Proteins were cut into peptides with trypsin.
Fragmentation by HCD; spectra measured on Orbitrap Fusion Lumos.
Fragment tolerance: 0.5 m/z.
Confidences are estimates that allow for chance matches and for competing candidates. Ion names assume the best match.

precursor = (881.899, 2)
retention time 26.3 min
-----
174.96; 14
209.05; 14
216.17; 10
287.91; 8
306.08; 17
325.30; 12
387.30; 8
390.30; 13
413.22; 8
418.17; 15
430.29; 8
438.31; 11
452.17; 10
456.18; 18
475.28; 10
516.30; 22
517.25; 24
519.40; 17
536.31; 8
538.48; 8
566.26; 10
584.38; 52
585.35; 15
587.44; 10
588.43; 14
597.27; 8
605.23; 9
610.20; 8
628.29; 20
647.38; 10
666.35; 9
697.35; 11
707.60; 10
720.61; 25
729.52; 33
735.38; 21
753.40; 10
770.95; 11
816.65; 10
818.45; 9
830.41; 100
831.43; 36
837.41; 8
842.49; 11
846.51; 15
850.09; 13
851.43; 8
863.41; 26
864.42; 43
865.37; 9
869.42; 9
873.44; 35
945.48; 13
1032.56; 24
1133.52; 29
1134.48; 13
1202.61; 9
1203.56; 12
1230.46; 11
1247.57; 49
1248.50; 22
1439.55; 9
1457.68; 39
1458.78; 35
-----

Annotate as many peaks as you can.
418.17 y4
517.25 y5 +V
830.41 y8 +PSE
945.48 y9 +D
1032.56 y10 +S
1133.52 y11 +T
1247.57 y12 +N
1457.68 y14 +PI
729.52 y14^2
306.08 b3 +TGM[Oxidation]
516.30 b5 +PI
818.45 b8 +NTS
628.29 y6-H2O
831.43 y8 iso1
1134.48 y11 iso1
1248.50 y12 iso1
1458.78 y14 iso1

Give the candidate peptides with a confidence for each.
  TGM[Oxidation]PINTSDPSEVGADR (prob. 0.99)

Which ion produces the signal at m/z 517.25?
What appears at m/z 517.25 is y5, namely the last 5 residues (VGADR), charge 1+.

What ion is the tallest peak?
The identity of the m/z 830.41 peak is y8: the last 8 residues (PSEVGADR), charge 1+.

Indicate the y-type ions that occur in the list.
y4, y5, y8, y9, y10, y11, y12 and y14.